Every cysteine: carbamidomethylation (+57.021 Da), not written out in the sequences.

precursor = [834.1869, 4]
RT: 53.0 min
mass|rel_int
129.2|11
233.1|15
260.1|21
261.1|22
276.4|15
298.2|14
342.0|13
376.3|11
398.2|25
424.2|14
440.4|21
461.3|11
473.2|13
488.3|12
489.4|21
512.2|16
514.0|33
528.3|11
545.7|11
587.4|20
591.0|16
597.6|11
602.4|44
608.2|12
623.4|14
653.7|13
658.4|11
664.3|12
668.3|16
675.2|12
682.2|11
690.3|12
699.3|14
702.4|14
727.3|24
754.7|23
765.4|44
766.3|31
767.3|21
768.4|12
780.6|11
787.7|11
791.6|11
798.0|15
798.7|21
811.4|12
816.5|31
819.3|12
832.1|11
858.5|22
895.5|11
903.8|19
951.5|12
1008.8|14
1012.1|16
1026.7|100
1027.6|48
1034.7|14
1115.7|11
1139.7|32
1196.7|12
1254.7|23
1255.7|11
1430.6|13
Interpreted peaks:
m/z 233.1: a2
m/z 260.1: y2
m/z 261.1: b2
m/z 376.3: b3
m/z 461.3: a4
m/z 488.3: y4
m/z 489.4: b4
m/z 514.0: y10²⁺
m/z 587.4: y5
m/z 602.4: b5
m/z 702.4: y6
m/z 765.4: b6
m/z 858.5: y8
m/z 1026.7: y10
m/z 1027.6: y10 iso1
m/z 1034.7: b9
m/z 1139.7: y11
m/z 1254.7: y12
m/z 1255.7: y12 iso1
Match: M(+15.99)IDILYPTAQTIDSLM(+15.99)QLDLPAGVDVEVKL
Confidence: probable, 90%
PTMs: oxidation on M1 and oxidation on M16 | Elemental formula: C148H245N33O49S2 | Calculated mass: 3332.7135 Da | Precursor mass error: +1.5 ppm | Matched intensity: 44% | Cleavages seen: 14 of 29 | Precursor neutral mass: 3332.718 Da | Order not shown by the fragments: M1-I2, P7-A9, Q10-L18, P21-A22, G23-V24, E27-V28, K29-L30

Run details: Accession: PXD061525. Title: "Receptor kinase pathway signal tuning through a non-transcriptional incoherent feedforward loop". The material is from Arabidopsis thaliana. Conditions of this sample: treatment: CLE45 peptide; material: roots; dose: 20 nM; time: 3 h treatment; extract: anti-GFP immunoprecipitate, gel lane 15-250 kDa. The proteins underwent trypsin digestion. The mass spectrometer used for acquisition was Orbitrap Fusion. Fragments were measured at unit resolution, so match them within 0.5 m/z.